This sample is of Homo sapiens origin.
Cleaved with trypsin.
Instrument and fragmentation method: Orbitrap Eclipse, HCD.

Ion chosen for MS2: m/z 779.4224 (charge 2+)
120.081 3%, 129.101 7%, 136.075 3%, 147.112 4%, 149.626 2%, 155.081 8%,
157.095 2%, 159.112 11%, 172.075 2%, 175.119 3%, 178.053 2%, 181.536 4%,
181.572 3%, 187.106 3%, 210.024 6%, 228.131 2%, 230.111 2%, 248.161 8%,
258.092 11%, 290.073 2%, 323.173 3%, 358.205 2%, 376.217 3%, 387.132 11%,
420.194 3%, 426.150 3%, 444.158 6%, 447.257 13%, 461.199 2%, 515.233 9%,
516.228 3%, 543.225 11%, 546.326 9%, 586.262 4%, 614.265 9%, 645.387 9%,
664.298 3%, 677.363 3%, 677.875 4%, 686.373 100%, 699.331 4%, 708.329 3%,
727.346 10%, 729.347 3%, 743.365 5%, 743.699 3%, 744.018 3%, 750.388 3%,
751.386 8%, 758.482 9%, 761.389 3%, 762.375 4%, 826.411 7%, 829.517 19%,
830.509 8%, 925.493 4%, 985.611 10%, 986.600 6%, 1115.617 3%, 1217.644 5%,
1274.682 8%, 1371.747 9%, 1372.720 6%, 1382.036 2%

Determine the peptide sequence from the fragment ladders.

The precursor at m/z 779.4224, charge 2+, has a neutral mass of 1556.830 Da.

y ladder from the C-terminus, baseline water + proton = 19.018:
y1 147.112: +128.094 = K
y2 248.161: +101.049 = T
y3 376.217: +128.056 = Q
y4 447.257: +71.040 = A
y5 546.326: +99.069 = V
y6 645.387: +99.061 = V
y7 758.482: +113.095 = L/I
y8 829.517: +71.035 = A
y 985.611: +156.094 = tentatively R, or G + V, order unknown
y 1217.644: +232.033 = a gap (residues unknown)
y 1274.682: +57.038 = G
y 1371.747: +97.065 = P
The gap from the last y ion to the whole peptide (MH+) is 186.09, which corresponds to tentatively W, or S + V, order unknown

Combined: (186.09 Da)PG(232.033 Da)(156.094 Da)ALVVAQTK. These steps give only the mass of each gap. Each L may be isoleucine.

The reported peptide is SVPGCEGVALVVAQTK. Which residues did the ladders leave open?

The gap of 186.09 is SV, calculated 186.100.
The gap of 232.033 is CE, calculated 232.052.
The gap of 156.094 is GV, calculated 156.090.
Calculated mass 1556.823 Da; observed 1556.830 Da.

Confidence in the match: firm, 99%
Fragment ions: {"y1": 147.112, "y2": 248.161, "y3": 376.217, "y4": 447.257, "y5": 546.326, "y6": 645.387, "y7": 758.482, "y8": 829.517, "y10": 985.611, "y12": 1217.644, "y13": 1274.682, "y14": 1371.747, "y14(2+)": 686.373, "b2": 187.106, "y1-H2O": 129.101, "y3-H2O": 358.205, "y14-H2O(2+)": 677.363, "b4-H2O": 323.173, "a2": 159.112, "internal PG": 155.081, "internal PGC": 258.092, "internal PGCE": 387.132, "internal PGCEG": 444.158, "internal PGCEGV": 543.225}